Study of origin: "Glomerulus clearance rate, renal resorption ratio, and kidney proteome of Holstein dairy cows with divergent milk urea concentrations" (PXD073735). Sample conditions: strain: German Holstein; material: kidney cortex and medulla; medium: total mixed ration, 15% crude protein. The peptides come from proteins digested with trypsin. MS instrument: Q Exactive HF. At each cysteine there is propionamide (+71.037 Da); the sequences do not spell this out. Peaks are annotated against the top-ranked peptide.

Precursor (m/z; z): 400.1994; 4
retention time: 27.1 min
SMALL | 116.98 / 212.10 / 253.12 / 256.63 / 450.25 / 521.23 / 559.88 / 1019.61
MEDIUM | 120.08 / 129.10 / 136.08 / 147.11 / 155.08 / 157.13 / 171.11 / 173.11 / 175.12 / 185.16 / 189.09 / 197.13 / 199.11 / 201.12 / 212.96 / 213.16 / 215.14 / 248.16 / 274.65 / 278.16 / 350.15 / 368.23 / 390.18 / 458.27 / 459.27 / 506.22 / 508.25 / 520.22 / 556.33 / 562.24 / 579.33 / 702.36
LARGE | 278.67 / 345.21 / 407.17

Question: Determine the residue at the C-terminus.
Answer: Lysine, K.

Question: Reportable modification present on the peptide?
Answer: No, none.

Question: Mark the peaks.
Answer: y1 +K 147.11, y2 +T 248.16, y3 +P 345.21, y3++ 173.11, y8++ 450.25, b4 562.24, b5++ +H 350.15, b6++ +N 407.17, b8++ +PE 520.22, y1-H2O 129.10, F immonium 120.08, Y immonium 136.08

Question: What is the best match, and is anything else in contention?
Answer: HNFYHNPELTPTK
Probability correct: 99%

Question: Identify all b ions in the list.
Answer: b4, b5, b6 and b8.

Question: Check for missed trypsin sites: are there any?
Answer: No missed cleavages.

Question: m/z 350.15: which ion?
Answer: The peak at m/z 350.15 belongs to b5++, i.e. the first 5 residues (HNFYH), charge 2+.

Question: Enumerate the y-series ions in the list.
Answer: y1, y2, y3 and y8.